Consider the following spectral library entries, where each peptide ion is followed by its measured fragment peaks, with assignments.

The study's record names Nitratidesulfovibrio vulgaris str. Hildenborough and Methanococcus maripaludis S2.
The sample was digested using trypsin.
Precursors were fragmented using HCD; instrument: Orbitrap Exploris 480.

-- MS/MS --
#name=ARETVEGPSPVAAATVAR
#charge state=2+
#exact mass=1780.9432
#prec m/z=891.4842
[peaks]
110.411 = 532
129.103 = 873
158.688 = 464
175.120 = 4459 <y1>
186.124 = 514
211.119 = 1258 <b2-NH3>
222.856 = 565
222.881 = 765
228.145 = 738 <b2>
229.131 = 741 <y2-NH3>
274.192 = 548
329.197 = 563 <a3>
345.230 = 587 <y3>
357.188 = 993 <b3>
426.274 = 1265
429.251 = 520 <y4-NH3>
441.208 = 1055 <b4-NH3>
485.136 = 477
532.305 = 552
536.253 = 843
540.277 = 744 <b5-NH3>
562.296 = 453 <b11^2>
597.807 = 1042 <b12^2>
633.327 = 1489 <b13^2>
646.345 = 903
647.384 = 559
658.359 = 556 <a6>
659.383 = 557 <y7>
671.409 = 1076
686.350 = 7524 <b6>
710.368 = 956 <b15-H2O^2>
719.380 = 888 <b15^2>
727.403 = 1059
743.377 = 782 <b7>
745.367 = 582
759.895 = 806 <b16-H2O^2>
763.386 = 609
790.464 = 948
827.484 = 899
847.446 = 749 <y17-NH3^2>
855.506 = 1727 <y9>
868.989 = 778
869.474 = 4555
870.985 = 738
873.459 = 3331
876.467 = 788
881.960 = 733
882.476 = 7159 <parent-H2O^2>
927.451 = 1029 <b9>
997.493 = 535
1039.598 = 2480 <y11>
1096.610 = 10000 <y12>
1123.573 = 817 <b11>
1194.608 = 616 <b12>
1225.664 = 2640 <y13>
1265.658 = 915 <b13>
1425.781 = 719 <y15>
1554.832 = 730 <y16>
1607.843 = 1400 <b17>
Conf.: 0.99

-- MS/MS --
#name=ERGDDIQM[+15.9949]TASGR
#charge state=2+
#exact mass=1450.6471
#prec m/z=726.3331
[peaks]
129.102 = 246
147.113 = 164
163.170 = 139
175.118 = 286 <y1>
178.904 = 136
302.594 = 144
390.208 = 161 <y4>
414.194 = 346
422.415 = 149
430.194 = 138
458.198 = 215 <b4>
491.247 = 162
573.231 = 692 <b5>
629.799 = 365
651.804 = 261
661.806 = 305 <y12^2>
672.322 = 193
685.330 = 815
685.814 = 613
686.302 = 213 <b6>
693.295 = 142
694.334 = 10000 <parent-CH4SO^2>
694.481 = 227
708.321 = 300
716.822 = 302
717.329 = 2108 <parent-H2O^2>
815.436 = 272 <y8-CH4SO>
879.422 = 464 <y8>
930.464 = 174 <y9-CH4SO>
931.488 = 144
965.424 = 389
994.461 = 238 <y9>
1482.700 = 167
Conf.: 0.99

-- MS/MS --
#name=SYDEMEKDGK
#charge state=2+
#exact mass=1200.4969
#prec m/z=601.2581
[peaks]
105.716 = 213
129.103 = 1298 <y1-H2O>
130.087 = 216 <y1-NH3>
136.076 = 991 <imm Y>
147.113 = 407 <y1>
175.120 = 277
178.087 = 293
186.125 = 255 <y2-H2O>
204.135 = 1824 <y2>
217.083 = 218 <DE-CO internal>
223.109 = 10000 <a2>
223.132 = 193
240.135 = 303 <EK-H2O internal>
245.078 = 704 <DE internal>
251.104 = 1639 <b2>
258.146 = 126 <EK internal>
261.091 = 194 <EM internal>
279.099 = 481 <YD internal>
319.163 = 809 <y3>
348.121 = 152 <b3-H2O>
366.131 = 1427 <b3>
376.118 = 285 <DEM internal>
408.144 = 169 <YDE internal>
409.690 = 269 <y7-H2O^2>
413.213 = 143
418.699 = 203 <y7^2>
429.248 = 263 <y4-H2O>
447.258 = 1138 <y4>
467.182 = 180 <a4>
472.285 = 260
476.210 = 965 <y8^2>
477.167 = 195 <b4-H2O>
495.175 = 511 <b4>
504.213 = 247 <MEKD internal>
505.160 = 303 <DEME internal>
550.216 = 170
557.742 = 933 <y9^2>
558.270 = 357
573.318 = 262
576.301 = 1227 <y5>
583.280 = 280
584.257 = 149
591.807 = 142
592.235 = 294
615.243 = 201
633.260 = 245
689.332 = 257 <y6-H2O>
707.343 = 2244 <y6>
730.265 = 134
745.425 = 188
748.286 = 858
805.308 = 263
818.375 = 567 <y7-H2O>
819.364 = 147 <y7-NH3>
823.312 = 190
836.386 = 1827 <y7>
911.335 = 134
915.393 = 166
933.402 = 825 <y8-H2O>
951.413 = 6284 <y8>
980.371 = 194 <b8-H2O>
998.381 = 941 <b8>
1055.398 = 155 <b9>
1114.480 = 174 <y9>
Conf.: 0.99

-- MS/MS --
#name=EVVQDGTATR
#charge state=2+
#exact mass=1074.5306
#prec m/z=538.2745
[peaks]
101.072 = 615 <imm Q>
102.056 = 273 <a1>
110.072 = 316
117.103 = 598
129.103 = 944
147.114 = 516
175.119 = 735 <y1>
183.114 = 1396
185.165 = 1074
201.124 = 6143 <a2>
211.109 = 1359 <b2-H2O>
213.160 = 301
214.120 = 270
227.067 = 333
228.135 = 1272 <VQ internal>
229.119 = 4490 <b2>
229.145 = 279
244.096 = 839 <QD internal>
260.198 = 529
271.143 = 430
276.168 = 620 <y2>
282.183 = 433
310.177 = 848 <b3-H2O>
325.187 = 383
326.134 = 328
327.203 = 368 <VVQ internal>
328.187 = 544 <b3>
343.163 = 612 <VQD internal>
347.206 = 1018 <y3>
357.167 = 371
365.679 = 2256 <y7-H2O^2>
374.683 = 726 <y7^2>
415.705 = 545 <y8-NH3^2>
417.213 = 1059
424.218 = 817 <y8^2>
444.737 = 310
448.251 = 522 <y4>
505.275 = 5605 <y5>
520.234 = 558
529.303 = 291
543.753 = 267
563.262 = 1367
579.274 = 590
602.288 = 353 <y6-H2O>
605.331 = 427
620.302 = 9331 <y6>
620.432 = 327
691.356 = 300
700.822 = 785
706.380 = 1733
707.374 = 289
713.319 = 265
730.346 = 830 <y7-H2O>
731.335 = 3250 <y7-NH3>
736.359 = 411
748.362 = 10000 <y7>
750.350 = 364
812.384 = 280
828.418 = 283
829.420 = 329 <y8-H2O>
830.399 = 289 <y8-NH3>
833.412 = 1024
847.431 = 7144 <y8>
862.471 = 605
Conf.: 0.99

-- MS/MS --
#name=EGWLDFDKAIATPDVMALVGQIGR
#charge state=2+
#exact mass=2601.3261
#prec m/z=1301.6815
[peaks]
129.103 = 1671
144.677 = 516
144.693 = 1050
144.749 = 659
159.092 = 1060 <imm W>
175.120 = 590 <y1>
232.141 = 758 <y2>
298.212 = 680
355.143 = 834 <b3-H2O>
373.152 = 1654 <b3>
440.233 = 506
468.227 = 810 <b4-H2O>
491.216 = 636 <LDFD internal>
530.308 = 2315 <y5>
583.253 = 1601 <b5-H2O>
601.257 = 987 <b5>
629.379 = 1209 <y6>
690.347 = 541
730.325 = 473 <b6-H2O>
742.461 = 837 <y7>
748.324 = 819 <b6>
761.385 = 517
813.513 = 722
862.441 = 658
863.357 = 1208 <b7>
870.497 = 1107 <y17^2>
944.544 = 899 <y9>
991.449 = 1018 <b8>
992.477 = 527
1001.547 = 848 <y19^2>
1002.052 = 1280 <y19^2 M+1>
1034.509 = 492
1043.607 = 2299 <y10>
1044.498 = 1475 <b9-H2O>
1045.470 = 1094 <b9-NH3>
1059.573 = 633
1062.493 = 4422 <b9>
1115.604 = 636 <y21^2>
1157.577 = 699 <b10-H2O>
1158.603 = 687
1175.579 = 3396 <b10>
1209.145 = 497
1237.647 = 770
1246.622 = 1570 <b11>
1255.688 = 8671 <y12>
1261.610 = 518
1283.673 = 465
1284.208 = 603
1284.631 = 675
1292.676 = 3583 <parent-H2O^2>
1293.175 = 10000 <parent-NH3^2>
1329.648 = 762 <b12-H2O>
1347.663 = 1362 <b12>
1356.733 = 4685 <y13>
1373.790 = 538
1427.775 = 7447 <y14>
1429.752 = 1197
1540.853 = 3504 <y15>
1542.842 = 721
1611.902 = 3021 <y16>
1613.926 = 632
1739.995 = 704 <y17>
1740.974 = 808
1855.012 = 530 <y18>
Conf.: 0.99